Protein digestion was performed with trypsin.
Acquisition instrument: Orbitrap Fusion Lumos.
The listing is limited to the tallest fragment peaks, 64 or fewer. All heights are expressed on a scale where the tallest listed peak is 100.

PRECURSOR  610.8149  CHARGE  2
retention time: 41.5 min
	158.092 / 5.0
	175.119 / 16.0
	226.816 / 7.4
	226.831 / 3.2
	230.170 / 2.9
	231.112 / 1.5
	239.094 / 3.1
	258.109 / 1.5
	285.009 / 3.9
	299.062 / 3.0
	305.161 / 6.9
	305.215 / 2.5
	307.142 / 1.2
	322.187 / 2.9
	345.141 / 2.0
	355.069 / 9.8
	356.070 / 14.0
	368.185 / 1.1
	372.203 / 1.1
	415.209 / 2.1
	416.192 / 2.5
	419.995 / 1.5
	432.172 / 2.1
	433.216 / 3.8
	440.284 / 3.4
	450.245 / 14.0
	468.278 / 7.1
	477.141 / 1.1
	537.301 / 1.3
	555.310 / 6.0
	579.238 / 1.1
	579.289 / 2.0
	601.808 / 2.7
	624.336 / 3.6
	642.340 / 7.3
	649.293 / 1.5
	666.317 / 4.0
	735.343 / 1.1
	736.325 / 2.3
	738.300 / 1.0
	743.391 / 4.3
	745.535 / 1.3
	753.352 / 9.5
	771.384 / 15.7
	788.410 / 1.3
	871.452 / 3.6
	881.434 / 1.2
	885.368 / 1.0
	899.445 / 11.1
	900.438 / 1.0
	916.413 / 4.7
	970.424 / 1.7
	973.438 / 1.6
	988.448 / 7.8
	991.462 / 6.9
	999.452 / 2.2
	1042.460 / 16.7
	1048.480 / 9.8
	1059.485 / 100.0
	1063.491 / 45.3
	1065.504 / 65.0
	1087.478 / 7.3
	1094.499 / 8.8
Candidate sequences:
  (+304.21)-YSSEQFR (secure, 99%)
Mods: a TMTpro tag on the N-terminus
Bond coverage: 6 of 6
Precursor neutral mass: 1219.615 Da
Fragment annotation:
	158.092 / 5.0 <y(1)-NH3>
	175.119 / 16.0 <y(1)>
	226.816 / 7.4 <unassigned>
	226.831 / 3.2 <unassigned>
	230.170 / 2.9 <unassigned>
	231.112 / 1.5 <unassigned>
	239.094 / 3.1 <unassigned>
	258.109 / 1.5 <unassigned>
	285.009 / 3.9 <unassigned>
	299.062 / 3.0 <unassigned>
	305.161 / 6.9 <y(2)-NH3>
	305.215 / 2.5 <cleaved tag>
	307.142 / 1.2 <unassigned>
	322.187 / 2.9 <y(2)>
	345.141 / 2.0 <int(SEQ)>
	355.069 / 9.8 <unassigned>
	356.070 / 14.0 <unassigned>
	368.185 / 1.1 <unassigned>
	372.203 / 1.1 <unassigned>
	415.209 / 2.1 <unassigned>
	416.192 / 2.5 <unassigned>
	419.995 / 1.5 <unassigned>
	432.172 / 2.1 <int(SSEQ)>
	433.216 / 3.8 <y(3)-NH3>
	440.284 / 3.4 <a(1)>
	450.245 / 14.0 <y(3)>
	468.278 / 7.1 <b(1)>
	477.141 / 1.1 <unassigned>
	537.301 / 1.3 <b(2)-H2O>
	555.310 / 6.0 <b(2)>
	579.238 / 1.1 <unassigned>
	579.289 / 2.0 <y(4)>
	601.808 / 2.7 <precursor-H2O++>
	624.336 / 3.6 <b(3)-H2O>
	642.340 / 7.3 <b(3)>
	649.293 / 1.5 <y(5)-NH3>
	666.317 / 4.0 <y(5)>
	735.343 / 1.1 <y(6)-H2O>
	736.325 / 2.3 <y(6)-NH3>
	738.300 / 1.0 <unassigned>
	743.391 / 4.3 <a(4)>
	745.535 / 1.3 <unassigned>
	753.352 / 9.5 <y(6)>
	771.384 / 15.7 <b(4)>
	788.410 / 1.3 <unassigned>
	871.452 / 3.6 <a(5)>
	881.434 / 1.2 <b(5)-H2O>
	885.368 / 1.0 <unassigned>
	899.445 / 11.1 <b(5)>
	900.438 / 1.0 <unassigned>
	916.413 / 4.7 <unassigned>
	970.424 / 1.7 <unassigned>
	973.438 / 1.6 <unassigned>
	988.448 / 7.8 <unassigned>
	991.462 / 6.9 <unassigned>
	999.452 / 2.2 <unassigned>
	1042.460 / 16.7 <unassigned>
	1048.480 / 9.8 <unassigned>
	1059.485 / 100.0 <unassigned>
	1063.491 / 45.3 <unassigned>
	1065.504 / 65.0 <unassigned>
	1087.478 / 7.3 <unassigned>
	1094.499 / 8.8 <unassigned>